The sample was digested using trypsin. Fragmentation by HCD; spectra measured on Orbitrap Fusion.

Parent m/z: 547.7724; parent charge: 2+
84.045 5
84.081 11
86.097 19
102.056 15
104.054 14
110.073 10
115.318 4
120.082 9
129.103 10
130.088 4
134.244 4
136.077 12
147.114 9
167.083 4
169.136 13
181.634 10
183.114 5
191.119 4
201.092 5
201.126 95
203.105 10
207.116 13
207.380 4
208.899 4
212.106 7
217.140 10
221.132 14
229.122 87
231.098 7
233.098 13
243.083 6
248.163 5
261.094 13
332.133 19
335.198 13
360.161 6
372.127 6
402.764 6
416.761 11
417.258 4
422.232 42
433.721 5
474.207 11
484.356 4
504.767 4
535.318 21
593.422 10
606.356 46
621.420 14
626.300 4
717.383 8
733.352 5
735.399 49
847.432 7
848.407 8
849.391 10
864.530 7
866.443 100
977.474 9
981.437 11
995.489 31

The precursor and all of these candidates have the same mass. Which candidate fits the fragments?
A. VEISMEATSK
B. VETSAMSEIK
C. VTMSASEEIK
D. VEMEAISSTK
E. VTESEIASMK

Choose D, VEMEAISSTK.

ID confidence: 99%
Ions assigned: 866.443: y8, 201.126: a2, 229.122: b2, 735.399: y7, 606.356: y6, 422.232: y4, 995.489: y9, 535.318: y5, 332.133: internal MEA, 86.097: L/I immonium, 102.056: E immonium, 104.054: M immonium, 233.098: internal EM-CO, 261.094: internal EM, 335.198: y3, 84.081: K-NH3 immonium, 129.103: y1-H2O, 977.474: y9-H2O, 147.114: y1, 717.383: y7-H2O, 243.083: internal EM-H2O, 360.161: b3, 201.092: internal EA, 248.163: y2, 84.045: E-H2O immonium, 433.721: y8^2, 130.088: y1-NH3